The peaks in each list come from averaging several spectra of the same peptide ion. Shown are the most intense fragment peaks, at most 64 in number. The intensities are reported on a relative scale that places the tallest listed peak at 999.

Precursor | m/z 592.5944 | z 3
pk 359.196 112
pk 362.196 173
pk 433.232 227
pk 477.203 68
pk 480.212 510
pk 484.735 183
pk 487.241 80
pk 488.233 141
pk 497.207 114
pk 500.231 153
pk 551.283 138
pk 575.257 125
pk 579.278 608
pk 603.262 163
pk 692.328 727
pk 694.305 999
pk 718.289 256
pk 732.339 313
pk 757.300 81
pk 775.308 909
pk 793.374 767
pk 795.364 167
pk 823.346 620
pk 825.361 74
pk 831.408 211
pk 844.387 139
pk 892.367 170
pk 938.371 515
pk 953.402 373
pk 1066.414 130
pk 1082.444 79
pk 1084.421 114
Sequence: HVAGDVDEC(+57.02)TVC(+57.02)AGTGK
Chance of being right: 99%
Chemical formula: C70H114N22O28S2 | Theoretical neutral mass: 1774.7614 Da | Share of listed intensity explained: 60% | Stretches of unproven order: H1-D5, V11-C12, G14-K17
Peak identities: {"b7": 694.305, "y8": 793.374, "y7": 692.328, "b8": 823.346, "b6": 579.278, "b5": 480.212, "y9": 953.402, "y5": 433.232, "y4": 362.196, "a6": 551.283, "b10-18": 1066.414, "y6-18": 575.257, "b10": 1084.421, "y10": 1082.444, "y9^2": 477.203}

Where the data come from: The sample material stems from Zea mays. The method of fragmentation was CID.